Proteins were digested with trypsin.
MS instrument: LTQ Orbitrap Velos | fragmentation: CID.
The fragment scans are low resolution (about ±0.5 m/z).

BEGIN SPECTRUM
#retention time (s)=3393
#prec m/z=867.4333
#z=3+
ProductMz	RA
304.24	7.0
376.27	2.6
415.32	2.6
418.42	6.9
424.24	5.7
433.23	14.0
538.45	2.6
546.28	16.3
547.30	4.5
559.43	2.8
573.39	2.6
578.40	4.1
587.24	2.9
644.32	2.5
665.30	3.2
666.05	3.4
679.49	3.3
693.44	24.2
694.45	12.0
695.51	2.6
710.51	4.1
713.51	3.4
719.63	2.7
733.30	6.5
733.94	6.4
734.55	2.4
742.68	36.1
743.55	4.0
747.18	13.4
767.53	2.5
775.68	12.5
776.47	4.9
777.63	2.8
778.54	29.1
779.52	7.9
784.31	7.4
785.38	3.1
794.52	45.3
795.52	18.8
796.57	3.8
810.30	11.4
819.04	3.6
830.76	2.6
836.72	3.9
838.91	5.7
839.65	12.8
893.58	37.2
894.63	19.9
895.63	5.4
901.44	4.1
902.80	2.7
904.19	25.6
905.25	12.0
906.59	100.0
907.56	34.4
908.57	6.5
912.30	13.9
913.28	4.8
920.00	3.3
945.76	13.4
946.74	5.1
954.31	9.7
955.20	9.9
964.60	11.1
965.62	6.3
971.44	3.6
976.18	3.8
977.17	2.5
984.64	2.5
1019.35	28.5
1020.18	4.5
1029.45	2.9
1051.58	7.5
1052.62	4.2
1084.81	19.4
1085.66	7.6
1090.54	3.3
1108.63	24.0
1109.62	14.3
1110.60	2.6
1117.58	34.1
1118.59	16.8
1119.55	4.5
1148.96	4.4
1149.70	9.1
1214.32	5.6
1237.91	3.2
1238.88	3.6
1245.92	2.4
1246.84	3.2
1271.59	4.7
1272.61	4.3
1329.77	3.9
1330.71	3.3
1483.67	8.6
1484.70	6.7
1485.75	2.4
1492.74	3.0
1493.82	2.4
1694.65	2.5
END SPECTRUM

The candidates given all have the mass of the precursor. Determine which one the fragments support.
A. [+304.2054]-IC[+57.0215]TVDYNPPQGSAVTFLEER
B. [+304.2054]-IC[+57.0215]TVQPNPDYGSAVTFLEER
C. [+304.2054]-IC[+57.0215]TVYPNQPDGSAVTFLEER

B, i.e. [+304.2054]-IC[+57.0215]TVQPNPDYGSAVTFLEER.

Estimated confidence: secure
Annotated peaks: y2 (304.24), y3-H2O (415.32), b1 (418.42), y3 (433.23), y4 (546.28), y4 iso1 (547.30), b2 (578.40), b3 (679.49), y5 (693.44), y5 iso1 (694.45), y13++ (742.68), b10++ (747.18), b11++ (775.68), b4 (778.54), b4 iso1 (779.52), y6 (794.52), y6 iso1 (795.52), b12++ (819.04), y7 (893.58), y7 iso1 (894.63), b14++ (904.19), b5 (906.59), b5 iso1 (907.56), y16++ (912.30), b15-H2O++ (945.76), b15++ (954.31), y8 (964.60), y8 iso1 (965.62), b16-H2O++ (1019.35), y9 (1051.58), y9 iso1 (1052.62), b17++ (1084.81), y10 (1108.63), y10 iso1 (1109.62), b7 (1117.58), b7 iso1 (1118.59), b9 (1329.77), b9 iso1 (1330.71), y13 (1483.67), y13 iso1 (1484.70), b10 (1492.74), b10 iso1 (1493.82)